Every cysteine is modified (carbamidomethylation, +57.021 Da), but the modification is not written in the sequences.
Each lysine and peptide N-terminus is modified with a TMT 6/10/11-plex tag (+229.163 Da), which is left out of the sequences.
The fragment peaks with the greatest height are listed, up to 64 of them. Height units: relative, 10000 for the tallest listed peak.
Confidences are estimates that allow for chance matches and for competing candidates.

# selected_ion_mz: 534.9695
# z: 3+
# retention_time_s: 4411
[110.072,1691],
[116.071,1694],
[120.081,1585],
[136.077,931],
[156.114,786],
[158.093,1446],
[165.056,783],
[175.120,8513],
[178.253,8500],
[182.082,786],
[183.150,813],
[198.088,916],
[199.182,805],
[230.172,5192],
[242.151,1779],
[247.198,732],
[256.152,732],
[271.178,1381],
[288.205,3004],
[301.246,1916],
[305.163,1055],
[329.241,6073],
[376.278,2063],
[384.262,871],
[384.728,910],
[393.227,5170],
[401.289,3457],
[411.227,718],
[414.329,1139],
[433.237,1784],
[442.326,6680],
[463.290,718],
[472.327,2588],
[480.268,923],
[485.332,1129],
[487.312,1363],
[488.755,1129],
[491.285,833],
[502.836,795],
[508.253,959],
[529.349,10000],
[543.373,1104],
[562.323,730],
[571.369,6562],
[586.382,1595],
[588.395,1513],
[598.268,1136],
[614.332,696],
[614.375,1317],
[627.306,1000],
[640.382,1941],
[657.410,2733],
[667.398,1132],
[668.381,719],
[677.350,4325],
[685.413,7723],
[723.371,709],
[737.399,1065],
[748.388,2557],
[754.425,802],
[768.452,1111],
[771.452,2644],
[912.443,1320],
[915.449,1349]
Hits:
#1 VIENM[Oxidation]NQGAIIR (prob. 99%)
Modified residues: oxidation on M5
Monoisotopic mass: 1601.8762 Da
Precursor error: +6.5 ppm
Matched intensity: 58%
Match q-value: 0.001
Taxon: Desulfitobacterium hafniense
Precursor neutral mass: 1601.887 Da
Residues whose order the peaks leave open: none
Peak identities:
175.120,y1
288.205,y2
401.289,y3
472.327,y4
529.349,y5
657.410,y6
771.452,y7
329.241,b1
442.326,b2
571.369,b3
685.413,b4
158.093,y1-NH3
271.178,y2-NH3
384.262,y3-NH3
640.382,y6-NH3
754.425,y7-NH3
508.253,y9-NH3^2
667.398,b4-H2O
668.381,b4-NH3
768.452,b5-CH4SO
301.246,a1
414.329,a2
543.373,a3
242.151,GAI internal
230.172,intact tag

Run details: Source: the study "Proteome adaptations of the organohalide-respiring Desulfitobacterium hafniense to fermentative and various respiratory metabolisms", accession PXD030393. Sample source (organism): Desulfitobacterium hafniense DCB-2. Sample conditions: strain: DCB-2; material: cells; extract: OFF-Gel peptide fraction; fraction: 08. Protein cleavage by trypsin. Setup: Orbitrap Fusion Lumos, HCD.